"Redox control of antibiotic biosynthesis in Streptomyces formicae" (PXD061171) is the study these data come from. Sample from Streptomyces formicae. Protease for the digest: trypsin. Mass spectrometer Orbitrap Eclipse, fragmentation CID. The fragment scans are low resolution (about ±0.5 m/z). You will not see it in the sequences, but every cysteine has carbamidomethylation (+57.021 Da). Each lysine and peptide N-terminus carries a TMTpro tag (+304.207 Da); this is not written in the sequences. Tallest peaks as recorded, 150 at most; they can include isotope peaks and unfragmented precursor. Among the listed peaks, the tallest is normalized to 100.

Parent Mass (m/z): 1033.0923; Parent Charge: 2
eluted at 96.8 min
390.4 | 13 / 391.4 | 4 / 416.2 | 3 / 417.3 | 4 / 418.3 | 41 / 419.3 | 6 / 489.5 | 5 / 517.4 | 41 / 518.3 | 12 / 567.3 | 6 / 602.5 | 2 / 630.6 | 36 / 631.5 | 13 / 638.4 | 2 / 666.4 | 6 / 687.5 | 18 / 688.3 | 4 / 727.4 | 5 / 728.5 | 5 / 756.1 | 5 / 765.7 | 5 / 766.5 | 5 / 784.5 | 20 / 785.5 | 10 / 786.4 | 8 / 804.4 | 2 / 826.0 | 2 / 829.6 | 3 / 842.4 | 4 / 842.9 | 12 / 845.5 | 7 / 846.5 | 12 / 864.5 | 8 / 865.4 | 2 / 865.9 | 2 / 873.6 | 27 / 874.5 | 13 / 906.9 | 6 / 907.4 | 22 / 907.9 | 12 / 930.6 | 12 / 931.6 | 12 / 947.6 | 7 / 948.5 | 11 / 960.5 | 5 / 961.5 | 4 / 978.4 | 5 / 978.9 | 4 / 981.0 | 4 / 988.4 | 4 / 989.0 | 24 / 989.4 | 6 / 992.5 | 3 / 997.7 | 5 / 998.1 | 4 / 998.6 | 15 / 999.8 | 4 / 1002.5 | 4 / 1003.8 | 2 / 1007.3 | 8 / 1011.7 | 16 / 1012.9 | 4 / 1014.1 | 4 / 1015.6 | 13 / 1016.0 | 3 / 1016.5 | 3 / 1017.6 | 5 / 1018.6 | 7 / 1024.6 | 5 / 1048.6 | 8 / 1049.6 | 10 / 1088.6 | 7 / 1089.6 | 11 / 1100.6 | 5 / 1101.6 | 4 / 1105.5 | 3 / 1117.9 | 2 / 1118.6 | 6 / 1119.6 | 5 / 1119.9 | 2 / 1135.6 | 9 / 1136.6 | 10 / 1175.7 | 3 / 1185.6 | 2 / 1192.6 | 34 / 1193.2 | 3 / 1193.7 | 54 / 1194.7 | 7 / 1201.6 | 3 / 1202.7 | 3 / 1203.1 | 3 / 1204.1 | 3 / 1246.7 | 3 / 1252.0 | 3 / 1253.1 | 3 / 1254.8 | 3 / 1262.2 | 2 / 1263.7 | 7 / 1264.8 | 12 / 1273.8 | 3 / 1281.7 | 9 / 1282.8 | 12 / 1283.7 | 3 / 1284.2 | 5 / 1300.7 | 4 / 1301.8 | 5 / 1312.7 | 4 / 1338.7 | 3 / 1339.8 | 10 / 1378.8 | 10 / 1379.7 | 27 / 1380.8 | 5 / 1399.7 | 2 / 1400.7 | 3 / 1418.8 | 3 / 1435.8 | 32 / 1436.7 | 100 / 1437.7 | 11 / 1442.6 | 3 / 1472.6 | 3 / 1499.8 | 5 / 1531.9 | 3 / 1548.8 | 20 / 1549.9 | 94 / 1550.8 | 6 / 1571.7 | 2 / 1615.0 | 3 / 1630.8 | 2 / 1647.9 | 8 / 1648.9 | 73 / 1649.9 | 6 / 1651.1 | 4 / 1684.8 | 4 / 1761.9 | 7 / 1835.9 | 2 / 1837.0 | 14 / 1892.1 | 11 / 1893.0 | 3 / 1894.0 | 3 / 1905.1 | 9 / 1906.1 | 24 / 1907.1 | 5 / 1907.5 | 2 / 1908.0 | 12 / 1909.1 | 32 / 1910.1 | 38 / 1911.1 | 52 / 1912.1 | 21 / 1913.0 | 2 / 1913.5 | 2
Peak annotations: 416.2 y4; 727.4 y7 +PIT; 784.5 y8 +G; 947.6 y9 +Y; 1048.6 y10 +T; 1135.6 y11 +S; 1192.6 y12 +G; 1378.8 y13 +W; 1435.8 y14 +G; 1548.8 y15 +L; 1647.9 y16 +V; 418.3 b1 +L; 687.5 b4 +VLG; 873.6 b5 +W; 930.6 b6 +G; 1017.6 b7 +S; 1281.7 b9 +TY; 1338.7 b10 +G; 1175.7 y12-NH3; 1100.6 b8-H2O; 1263.7 b9-H2O; 390.4 a1; 489.5 a2; 602.5 a3; 845.5 a5; 517.4 y5 or b2; 630.6 b3 or y6; 419.3 b1 isotope; 785.5 y8 isotope; 874.5 b5 isotope; 1101.6 b8-H2O isotope
Peptide: LVLGWGSTYGPITAAVR
ID confidence: 99%
Formula: C90[13C]7H154N22[15N]2O25 | Intensity explained: 27% | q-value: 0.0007 | Specificity: one end was not made by the enzyme | Order not shown by the fragments: P11-T13, A14-R17